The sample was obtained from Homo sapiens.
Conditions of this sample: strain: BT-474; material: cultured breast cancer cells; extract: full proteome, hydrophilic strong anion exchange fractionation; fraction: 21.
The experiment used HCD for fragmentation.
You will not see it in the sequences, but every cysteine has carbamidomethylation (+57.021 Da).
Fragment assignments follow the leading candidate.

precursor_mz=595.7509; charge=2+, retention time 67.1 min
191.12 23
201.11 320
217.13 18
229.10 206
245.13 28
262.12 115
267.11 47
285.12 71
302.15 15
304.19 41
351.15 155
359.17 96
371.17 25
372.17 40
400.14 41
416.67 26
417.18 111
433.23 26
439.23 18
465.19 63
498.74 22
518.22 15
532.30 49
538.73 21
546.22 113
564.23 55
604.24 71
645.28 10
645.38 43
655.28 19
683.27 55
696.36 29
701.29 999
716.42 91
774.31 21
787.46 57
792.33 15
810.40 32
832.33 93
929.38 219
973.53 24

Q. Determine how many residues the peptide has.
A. Its length is 10 residues.

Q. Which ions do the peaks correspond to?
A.
701.29: y_6
201.11: int(PM-CO)
929.38: y_8
229.10: int(PM)
351.15: y_6^2+
262.12: b_2
546.22: int(PGFDE)
417.18: int(PGFD)
359.17: b_3
832.33: y_7
285.12: y_2
604.24: y_5
465.19: y_8^2+
683.27: y_6-H2O
267.11: y_2-H2O
400.14: y_3
245.13: int(FP)
416.67: y_7^2+
538.73: y_9^2+
217.13: int(FP-CO)
302.15: int(PGF)

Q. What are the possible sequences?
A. (carb)-AFPMPGFDEH [0.99]

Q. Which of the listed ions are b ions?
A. b2 and b3.

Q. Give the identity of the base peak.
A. The identity of the m/z 701.29 peak is y_6: the last 6 residues (PGFDEH), charge 1+.

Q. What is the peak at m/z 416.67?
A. At m/z 416.67: y_7^2+, corresponding to the last 7 residues (MPGFDEH), charge 2+.